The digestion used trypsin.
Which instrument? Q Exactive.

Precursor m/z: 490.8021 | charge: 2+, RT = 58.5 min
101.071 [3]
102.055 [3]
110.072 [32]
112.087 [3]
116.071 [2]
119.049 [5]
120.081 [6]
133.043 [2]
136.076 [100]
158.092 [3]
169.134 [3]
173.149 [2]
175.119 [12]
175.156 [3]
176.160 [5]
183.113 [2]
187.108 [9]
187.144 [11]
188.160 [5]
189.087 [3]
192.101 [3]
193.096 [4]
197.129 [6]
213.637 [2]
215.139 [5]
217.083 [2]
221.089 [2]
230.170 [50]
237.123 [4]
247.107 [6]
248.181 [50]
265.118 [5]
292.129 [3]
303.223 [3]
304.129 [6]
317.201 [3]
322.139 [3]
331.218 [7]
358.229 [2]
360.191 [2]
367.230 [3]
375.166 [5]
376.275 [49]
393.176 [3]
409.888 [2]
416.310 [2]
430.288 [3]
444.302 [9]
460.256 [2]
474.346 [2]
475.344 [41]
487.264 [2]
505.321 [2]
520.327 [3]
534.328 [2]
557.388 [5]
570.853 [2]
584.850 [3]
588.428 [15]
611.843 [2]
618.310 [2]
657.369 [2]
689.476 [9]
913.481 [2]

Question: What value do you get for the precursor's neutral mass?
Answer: The expression (m/z − 1.00728) × 2 evaluates to 979.590 Da.

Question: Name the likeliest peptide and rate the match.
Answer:
1. AGYTLVK[TMT6plex], probability 90%

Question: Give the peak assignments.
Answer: y1 376.28, y2 475.34, y3 588.43, y4 689.48, b3 292.13, b4 393.18, b4-18 375.17, a2 101.07, int(TL-28) 187.14, int(TL-18) 197.13, int(TL) 215.14, int(YT-28) 237.12, int(YT-18) 247.11, int(YT) 265.12, int(GYT-18) 304.13, int(GYT) 322.14, Imm-Y 136.08, whole tag 230.17

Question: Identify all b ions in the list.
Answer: b3 and b4.